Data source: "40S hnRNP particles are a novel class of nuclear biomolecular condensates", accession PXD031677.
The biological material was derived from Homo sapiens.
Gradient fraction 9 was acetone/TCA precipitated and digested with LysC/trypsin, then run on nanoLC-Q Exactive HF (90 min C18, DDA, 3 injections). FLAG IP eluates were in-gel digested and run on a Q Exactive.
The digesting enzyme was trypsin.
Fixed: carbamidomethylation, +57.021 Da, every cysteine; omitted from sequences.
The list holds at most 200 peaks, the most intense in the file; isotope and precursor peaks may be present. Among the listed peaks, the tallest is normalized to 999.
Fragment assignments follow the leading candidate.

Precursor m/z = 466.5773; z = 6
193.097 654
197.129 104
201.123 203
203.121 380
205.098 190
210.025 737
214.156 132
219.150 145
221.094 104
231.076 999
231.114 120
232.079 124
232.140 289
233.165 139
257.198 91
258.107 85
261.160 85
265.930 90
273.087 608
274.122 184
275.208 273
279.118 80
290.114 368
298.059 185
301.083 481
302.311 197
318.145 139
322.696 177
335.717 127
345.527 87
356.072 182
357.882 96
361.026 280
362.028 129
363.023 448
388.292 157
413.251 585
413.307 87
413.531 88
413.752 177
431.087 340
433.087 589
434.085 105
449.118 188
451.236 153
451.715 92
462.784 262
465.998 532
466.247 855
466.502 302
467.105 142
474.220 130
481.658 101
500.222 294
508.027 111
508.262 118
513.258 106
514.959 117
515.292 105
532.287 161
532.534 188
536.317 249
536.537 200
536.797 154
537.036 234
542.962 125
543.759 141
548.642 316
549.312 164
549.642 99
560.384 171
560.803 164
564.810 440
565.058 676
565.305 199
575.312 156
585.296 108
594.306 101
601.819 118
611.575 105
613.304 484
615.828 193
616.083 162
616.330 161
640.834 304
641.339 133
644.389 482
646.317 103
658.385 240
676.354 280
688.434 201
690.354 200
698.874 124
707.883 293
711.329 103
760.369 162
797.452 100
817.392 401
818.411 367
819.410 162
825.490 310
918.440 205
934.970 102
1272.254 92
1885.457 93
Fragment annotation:
257.198	y2-H2O
275.208	y2
335.717	y6-H2O^2
357.882	y9^3
388.292	y3
413.251	y7^2
413.752	y7^2 isotope
462.784	y8^2
514.959	y13^3
515.292	y13^3 isotope
536.317	y9^2
548.642	y14^3
560.384	y5
688.434	y6
698.874	y12-H2O^2
707.883	y12^2
825.490	y7
Plausible peptides:
1) NGYGFINRNDTKEDVFVHQTAIKK	90%
Molecular formula: C124H192N36O38
Precursor mass error: +0.1 ppm
Share of listed intensity explained: 15%
Cleavages seen: 10 of 23
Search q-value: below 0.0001
Observed mass: 2793.420 Da
Residues whose order the peaks leave open: N1-D10, E13-V15, T20-A21